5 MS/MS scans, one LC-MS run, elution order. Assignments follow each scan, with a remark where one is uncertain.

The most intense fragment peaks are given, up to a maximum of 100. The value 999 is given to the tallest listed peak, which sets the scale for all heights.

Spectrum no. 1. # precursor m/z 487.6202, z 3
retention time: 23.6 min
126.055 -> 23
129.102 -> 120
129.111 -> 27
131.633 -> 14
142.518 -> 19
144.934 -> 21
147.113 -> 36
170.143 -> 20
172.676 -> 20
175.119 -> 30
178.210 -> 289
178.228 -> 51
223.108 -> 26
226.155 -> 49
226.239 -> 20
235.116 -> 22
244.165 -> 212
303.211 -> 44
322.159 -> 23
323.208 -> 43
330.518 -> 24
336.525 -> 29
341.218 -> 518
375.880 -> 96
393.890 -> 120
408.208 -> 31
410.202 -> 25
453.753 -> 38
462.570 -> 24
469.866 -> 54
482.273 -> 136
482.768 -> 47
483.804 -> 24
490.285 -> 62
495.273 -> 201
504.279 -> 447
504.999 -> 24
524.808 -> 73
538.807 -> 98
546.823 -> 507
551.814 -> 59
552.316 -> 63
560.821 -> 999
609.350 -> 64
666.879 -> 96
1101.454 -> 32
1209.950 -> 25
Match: RRHQQTVTIPPK
Estimated confidence: 0.90
Intensity explained: 57%
Fragment annotation:
| m/z | ion |
|---|---|
| 560.821 | b9^2 |
| 341.218 | y3 |
| 504.279 | b8^2 |
| 244.165 | y2 |
| 495.273 | b8-18^2 |
| 129.102 | y1-18 |
| 609.350 | b10^2 |
| 552.316 | b9-18^2+i |
| 551.814 | b9-18^2 |
| 226.155 | y2-18 |
| 323.208 | y3-18 |
| 453.753 | b7^2 |
| 147.113 | y1 |
| 129.111 | a1 |

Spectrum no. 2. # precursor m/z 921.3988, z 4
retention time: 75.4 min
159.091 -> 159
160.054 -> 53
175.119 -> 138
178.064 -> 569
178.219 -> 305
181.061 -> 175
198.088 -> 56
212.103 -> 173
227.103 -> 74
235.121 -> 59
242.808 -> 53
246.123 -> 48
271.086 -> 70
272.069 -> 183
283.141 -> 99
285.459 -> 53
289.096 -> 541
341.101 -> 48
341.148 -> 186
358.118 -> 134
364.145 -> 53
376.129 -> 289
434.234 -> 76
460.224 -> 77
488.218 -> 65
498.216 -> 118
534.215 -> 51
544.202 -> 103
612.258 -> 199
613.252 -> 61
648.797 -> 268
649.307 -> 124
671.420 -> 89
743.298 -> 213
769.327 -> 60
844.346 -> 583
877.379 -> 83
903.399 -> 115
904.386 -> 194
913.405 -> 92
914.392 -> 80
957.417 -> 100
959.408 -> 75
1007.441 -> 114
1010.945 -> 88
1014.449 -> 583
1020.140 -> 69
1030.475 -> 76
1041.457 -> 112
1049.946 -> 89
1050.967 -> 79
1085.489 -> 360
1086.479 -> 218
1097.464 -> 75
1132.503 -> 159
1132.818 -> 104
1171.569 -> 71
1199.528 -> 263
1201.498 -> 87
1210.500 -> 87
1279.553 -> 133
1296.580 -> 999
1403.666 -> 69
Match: C[Carbamidomethyl]QSWSSM[Oxidation]TPHWHEKTPENFPNAGLTMNYC[Carbamidomethyl]R
Estimated confidence: 0.90
Intensity explained: 60%; Source protein: Plasminogen (PLG, P12545)
Fragment annotation:
| m/z | ion |
|---|---|
| 1296.580 | y11 |
| 844.346 | y6 |
| 1014.449 | y8 |
| 289.096 | b2 |
| 1085.489 | y9 |
| 376.129 | b3 |
| 648.797 | y11^2 |
| 1199.528 | y10 |
| 743.298 | y5 |
| 612.258 | y4 |
| 341.148 | int PEN |
| 272.069 | b2-17 |
| 212.103 | int PN |
| 159.091 | imm W |
| 175.119 | y1 |
| 358.118 | b3-18 |
| 1279.553 | y11-17 |
| 498.216 | y3 |
| 544.202 | b4-18 |
| 283.141 | int PNA |
| 460.224 | int LTMN |
| 227.103 | int PE |
| 271.086 | b2-18 |
| 488.218 | int PENF |
| 235.121 | int PH |

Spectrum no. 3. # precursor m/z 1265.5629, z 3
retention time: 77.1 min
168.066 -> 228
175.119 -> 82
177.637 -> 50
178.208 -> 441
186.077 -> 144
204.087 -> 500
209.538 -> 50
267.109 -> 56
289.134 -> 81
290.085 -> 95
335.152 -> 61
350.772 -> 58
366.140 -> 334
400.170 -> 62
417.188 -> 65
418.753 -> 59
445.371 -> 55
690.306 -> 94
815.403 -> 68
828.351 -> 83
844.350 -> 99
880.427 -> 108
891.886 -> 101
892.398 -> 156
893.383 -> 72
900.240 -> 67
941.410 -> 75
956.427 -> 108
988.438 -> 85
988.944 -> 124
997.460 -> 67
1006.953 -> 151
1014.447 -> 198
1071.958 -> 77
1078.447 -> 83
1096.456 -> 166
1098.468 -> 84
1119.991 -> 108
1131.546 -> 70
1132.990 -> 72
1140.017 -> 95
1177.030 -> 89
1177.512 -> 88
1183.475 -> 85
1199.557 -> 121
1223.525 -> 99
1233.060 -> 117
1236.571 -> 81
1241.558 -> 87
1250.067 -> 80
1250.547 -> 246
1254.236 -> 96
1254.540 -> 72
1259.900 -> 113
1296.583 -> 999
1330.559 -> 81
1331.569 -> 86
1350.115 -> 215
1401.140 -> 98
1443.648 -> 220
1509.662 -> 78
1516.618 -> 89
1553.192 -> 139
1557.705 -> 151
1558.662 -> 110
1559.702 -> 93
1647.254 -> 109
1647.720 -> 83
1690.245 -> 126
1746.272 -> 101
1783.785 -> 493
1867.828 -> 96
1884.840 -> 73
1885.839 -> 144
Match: KC[Carbamidomethyl]QSWSSMTPHWHEKTPENFPNAGLTMNYC[Carbamidomethyl]R
Estimated confidence: 0.99
Intensity explained: 49%; Source protein: Plasminogen (PLG, P12545)
Fragment annotation:
| m/z | ion |
|---|---|
| 1296.583 | y11 |
| 1783.785 | y15 |
| 1443.648 | y12 |
| 1350.115 | y22^2 |
| 1014.447 | y8 |
| 1096.456 | b9 |
| 892.398 | y15^2 |
| 1006.953 | y17^2 |
| 1557.705 | y13 |
| 1885.839 | y16+i |
| 1553.192 | y26^2 |
| 1233.060 | y20^2 |
| 1259.900 | prec-17^3 |
| 891.886 | b14^2 |
| 844.350 | y6 |
| 1867.828 | y16-17 |
| 1140.017 | y19^2 |
| 690.306 | b5 |
| 1241.558 | b20-17^2 |
| 1331.569 | b11+i |
| 1078.447 | b9-18 |
| 175.119 | y1 |
| 1330.559 | b11 |
| 289.134 | b2 |
| 1250.067 | b20^2 |
| 1509.662 | y25^2 |
| 1884.840 | y16 |
| 997.460 | b16-18^2 |
| 417.188 | b3 |
| 400.170 | b3-17 |
| 335.152 | y2 |
| 267.109 | int HE |

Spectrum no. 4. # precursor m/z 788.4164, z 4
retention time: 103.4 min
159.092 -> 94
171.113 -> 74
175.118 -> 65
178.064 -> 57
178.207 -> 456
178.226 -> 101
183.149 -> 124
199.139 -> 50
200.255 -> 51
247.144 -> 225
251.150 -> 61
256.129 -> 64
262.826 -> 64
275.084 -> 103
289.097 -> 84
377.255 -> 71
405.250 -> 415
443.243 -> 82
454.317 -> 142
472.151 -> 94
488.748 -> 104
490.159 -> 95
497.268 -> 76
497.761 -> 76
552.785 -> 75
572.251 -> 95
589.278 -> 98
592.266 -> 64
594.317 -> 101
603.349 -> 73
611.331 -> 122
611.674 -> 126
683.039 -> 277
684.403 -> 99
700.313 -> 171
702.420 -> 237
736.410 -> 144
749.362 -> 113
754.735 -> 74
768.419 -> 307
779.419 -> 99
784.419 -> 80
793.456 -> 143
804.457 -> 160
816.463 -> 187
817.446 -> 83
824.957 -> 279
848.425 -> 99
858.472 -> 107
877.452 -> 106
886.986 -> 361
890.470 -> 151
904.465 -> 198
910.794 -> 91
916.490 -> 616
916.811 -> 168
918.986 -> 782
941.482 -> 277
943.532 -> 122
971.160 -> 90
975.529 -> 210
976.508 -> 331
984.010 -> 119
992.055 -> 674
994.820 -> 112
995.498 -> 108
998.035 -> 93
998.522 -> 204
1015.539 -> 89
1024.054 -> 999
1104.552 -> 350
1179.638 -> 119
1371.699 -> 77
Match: KIYPTVNC[Carbamidomethyl]QPLGMISLM[Oxidation]KRPPGFSPFR
Estimated confidence: 0.99
Intensity explained: 57%; Source protein: Cystatin kininogen-type domain-containing protein (KNG1, G7MK69)
Fragment annotation:
| m/z | ion |
|---|---|
| 1024.054 | y18^2 |
| 918.986 | y16^2 |
| 992.055 | y18-64^2 |
| 405.250 | b3 |
| 886.986 | y16-64^2 |
| 1104.552 | b9 |
| 976.508 | b8 |
| 768.419 | y13^2 |
| 824.957 | y14^2 |
| 683.039 | y18^3 |
| 702.420 | b6 |
| 975.529 | y17^2 |
| 904.465 | y8 |
| 816.463 | b7 |
| 700.313 | int PTVNC[Carbamidomethyl]Q |
| 890.470 | y15^2 |
| 736.410 | y13-64^2 |
| 943.532 | y17-64^2 |
| 858.472 | y15-64^2 |
| 488.748 | b8^2 |
| 684.403 | b6-18 |
| 572.251 | int PTVNC[Carbamidomethyl] |
| 1015.539 | y18-17^2 |
| 289.097 | int C[Carbamidomethyl]Q |
| 1371.699 | b12 |
| 552.785 | b9^2 |
| 171.113 | int LG |
| 603.349 | b5 |
| 377.255 | a3 |
| 175.118 | y1 |

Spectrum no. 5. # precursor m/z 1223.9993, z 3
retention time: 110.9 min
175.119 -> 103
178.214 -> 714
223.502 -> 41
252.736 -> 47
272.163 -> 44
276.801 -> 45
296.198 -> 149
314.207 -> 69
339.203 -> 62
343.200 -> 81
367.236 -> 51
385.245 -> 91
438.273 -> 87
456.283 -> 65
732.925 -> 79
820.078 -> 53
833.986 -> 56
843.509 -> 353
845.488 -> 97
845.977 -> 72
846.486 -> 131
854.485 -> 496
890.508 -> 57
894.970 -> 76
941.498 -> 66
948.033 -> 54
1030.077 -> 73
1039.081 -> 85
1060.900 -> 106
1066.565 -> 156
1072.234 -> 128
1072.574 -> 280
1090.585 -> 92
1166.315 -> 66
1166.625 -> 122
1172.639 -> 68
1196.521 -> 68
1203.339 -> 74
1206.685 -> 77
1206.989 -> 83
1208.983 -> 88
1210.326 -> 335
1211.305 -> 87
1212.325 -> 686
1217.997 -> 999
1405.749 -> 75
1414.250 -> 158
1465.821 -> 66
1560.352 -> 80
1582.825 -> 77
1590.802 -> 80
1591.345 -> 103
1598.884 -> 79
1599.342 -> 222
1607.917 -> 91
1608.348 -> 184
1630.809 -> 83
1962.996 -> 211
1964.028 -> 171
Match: LTVAAPPSGGPGFLSIERPDSRPPRVGDTLNLNLR
Estimated confidence: 0.60
Not ruled out: other (0.40)
Fragment annotation:
| m/z | ion |
|---|---|
| 1217.997 | prec-18^3 |
| 854.485 | y15^2 |
| 843.509 | y7 |
| 1599.342 | y30-17^2 |
| 1414.250 | b28^2 |
| 296.198 | b3-18 |
| 846.486 | y15-17^2+i |
| 175.119 | y1 |
| 845.488 | y15-18^2 |
| 385.245 | b4 |
| 438.273 | b5-18 |
| 343.200 | int TVAA |
| 732.925 | y13^2 |
| 1405.749 | b28-17^2 |
| 1030.077 | y18-17^2 |
| 845.977 | y15-17^2 |
| 314.207 | b3 |
| 1465.821 | b16 |
| 941.498 | y8-17 |
| 456.283 | b5 |
| 339.203 | int VAAP |
| 367.236 | b4-18 |
| 272.163 | int TVA |

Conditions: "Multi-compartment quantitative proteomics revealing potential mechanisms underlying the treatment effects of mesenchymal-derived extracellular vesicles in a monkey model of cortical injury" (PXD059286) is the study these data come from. organism=Macaca mulatta. Aged female rhesus monkeys received a cortical injury to the hand area of primary motor cortex and were given intravenous vehicle (PBS) or mesenchymal stromal cell-derived extracellular vesicles; brain tissue, CSF and plasma proteomes were profiled over time. These runs are depleted plasma collected 14 days after injury, before the second infusion, from six monkeys. Sample details: material: depleted plasma; health: cortical injury of primary motor cortex; time: 14 days after injury (before second infusion). Enzyme used for proteolysis: trypsin. Mass spectrometer Orbitrap Fusion Lumos, fragmentation HCD.